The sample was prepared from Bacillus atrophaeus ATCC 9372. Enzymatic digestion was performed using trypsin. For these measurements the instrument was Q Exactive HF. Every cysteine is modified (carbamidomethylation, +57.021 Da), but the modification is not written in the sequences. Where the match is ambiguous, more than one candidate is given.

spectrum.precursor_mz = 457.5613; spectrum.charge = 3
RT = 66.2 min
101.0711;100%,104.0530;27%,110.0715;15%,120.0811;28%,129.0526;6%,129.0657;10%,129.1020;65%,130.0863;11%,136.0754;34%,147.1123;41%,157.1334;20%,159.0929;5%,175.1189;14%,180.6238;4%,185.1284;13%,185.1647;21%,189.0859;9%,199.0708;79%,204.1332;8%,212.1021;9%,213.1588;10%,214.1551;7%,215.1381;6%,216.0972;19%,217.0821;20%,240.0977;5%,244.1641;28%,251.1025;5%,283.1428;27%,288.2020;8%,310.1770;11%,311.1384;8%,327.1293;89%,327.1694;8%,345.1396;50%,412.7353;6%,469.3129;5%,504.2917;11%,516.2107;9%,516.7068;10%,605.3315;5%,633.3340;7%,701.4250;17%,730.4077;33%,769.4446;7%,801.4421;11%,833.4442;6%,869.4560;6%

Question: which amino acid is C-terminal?
Lysine, K.

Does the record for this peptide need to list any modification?
Yes, the peptide bears oxidation on M9.

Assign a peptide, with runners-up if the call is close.
MDYKDTLLM[Oxidation]PK
Confidence: 98%

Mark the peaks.
104.0530 imm. M
129.1020 y1-H2O
130.0863 y1-NH3
136.0754 imm. Y
147.1123 y1
244.1641 y2
327.1293 b5(2+)
504.2917 y4
769.4446 y7-CH4SO
833.4442 y7

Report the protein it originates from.
Isoleucine--tRNA ligase (ileS, A0ABM5LW45), residues 1 to 11.

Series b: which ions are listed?
b5.